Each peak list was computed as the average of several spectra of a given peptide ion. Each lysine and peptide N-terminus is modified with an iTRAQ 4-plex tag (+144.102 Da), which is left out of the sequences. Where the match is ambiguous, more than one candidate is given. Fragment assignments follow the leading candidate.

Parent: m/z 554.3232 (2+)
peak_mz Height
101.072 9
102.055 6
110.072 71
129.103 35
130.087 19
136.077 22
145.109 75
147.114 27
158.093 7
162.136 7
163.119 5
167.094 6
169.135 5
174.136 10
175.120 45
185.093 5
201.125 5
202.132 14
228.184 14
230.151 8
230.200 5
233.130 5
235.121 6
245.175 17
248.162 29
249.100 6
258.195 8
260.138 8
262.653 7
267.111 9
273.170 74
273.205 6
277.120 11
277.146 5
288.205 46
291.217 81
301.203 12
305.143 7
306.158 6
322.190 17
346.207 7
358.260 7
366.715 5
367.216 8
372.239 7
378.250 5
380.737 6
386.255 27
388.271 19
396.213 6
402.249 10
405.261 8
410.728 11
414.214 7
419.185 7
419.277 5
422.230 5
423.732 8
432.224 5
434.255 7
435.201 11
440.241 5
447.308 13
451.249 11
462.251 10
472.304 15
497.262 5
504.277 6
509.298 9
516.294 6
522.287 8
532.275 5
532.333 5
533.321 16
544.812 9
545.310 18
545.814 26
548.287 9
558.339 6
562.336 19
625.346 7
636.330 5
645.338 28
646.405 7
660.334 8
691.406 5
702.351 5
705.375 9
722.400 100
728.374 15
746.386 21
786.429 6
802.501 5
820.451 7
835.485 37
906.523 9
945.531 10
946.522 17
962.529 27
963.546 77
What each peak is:
* 175.120 = y1
* 288.205 = y2
* 625.346 = y5
* 722.400 = y6
* 835.485 = y7
* 273.170 = b1
* 386.255 = b2
* 691.406 = b5
* 346.207 = b5(2+)
* 820.451 = b6
* 410.728 = b6(2+)
* 158.093 = y1-17
* 705.375 = y6-17
* 245.175 = a1
* 358.260 = a2
* 545.814 = prec-17(2+)
* 306.158 = internal-PAH
* 435.201 = internal-PAHE
* 548.287 = internal-PAHEL
* 101.072 = imm. Q
* 102.055 = imm. E
* 110.072 = imm. H
* 145.109 = tag ion
Top candidate: QLPAHELR [confident]
Calculated mass: 1106.6318 Da; Share of listed intensity explained: 40%; Bonds covered: 6 of 7; Residues whose order the peaks leave open: A4-H5

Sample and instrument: Material from Plasmodium falciparum was analysed. Peptides were fragmented with HCD.